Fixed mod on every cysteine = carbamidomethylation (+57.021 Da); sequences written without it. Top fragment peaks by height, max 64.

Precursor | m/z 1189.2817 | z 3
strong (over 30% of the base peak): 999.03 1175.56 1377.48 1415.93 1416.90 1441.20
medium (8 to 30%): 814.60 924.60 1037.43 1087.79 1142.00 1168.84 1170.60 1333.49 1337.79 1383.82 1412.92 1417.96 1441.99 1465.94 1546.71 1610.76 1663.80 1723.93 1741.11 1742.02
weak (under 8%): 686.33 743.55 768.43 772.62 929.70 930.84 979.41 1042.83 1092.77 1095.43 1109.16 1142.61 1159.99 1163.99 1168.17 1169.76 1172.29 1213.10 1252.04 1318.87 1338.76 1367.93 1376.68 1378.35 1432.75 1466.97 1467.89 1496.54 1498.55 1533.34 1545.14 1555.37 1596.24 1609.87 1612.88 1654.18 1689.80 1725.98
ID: [Carbamyl]-VVTDDIGASYYRPEMPNAKPEFIDALATVVLK [medium]
Neutral mass: 3564.823 Da
Annotation:
m/z 686.33: b6+
m/z 772.62: y14++
m/z 814.60: y8+ or b8+
m/z 929.70: y9+
m/z 979.41: y18++
m/z 1042.83: y10+
m/z 1170.60: y21++
m/z 1252.04: y22++
m/z 1318.87: y12+
m/z 1333.49: y23++
m/z 1383.82: b12+
m/z 1415.93: y13+
m/z 1416.90: y13+ 13C
m/z 1441.20: y26++
m/z 1609.87: b14+
m/z 1610.76: b14+ 13C
m/z 1723.93: b15-NH3+
m/z 1741.11: b15+
m/z 1742.02: b15+ 13C

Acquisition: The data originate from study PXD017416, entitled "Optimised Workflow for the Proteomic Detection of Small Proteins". The specimen is from Bacillus subtilis subsp. subtilis str. 168. Proteolytic enzyme: trypsin. Fragmentation type: CID. Expect fragment mass errors of up to 0.5 m/z.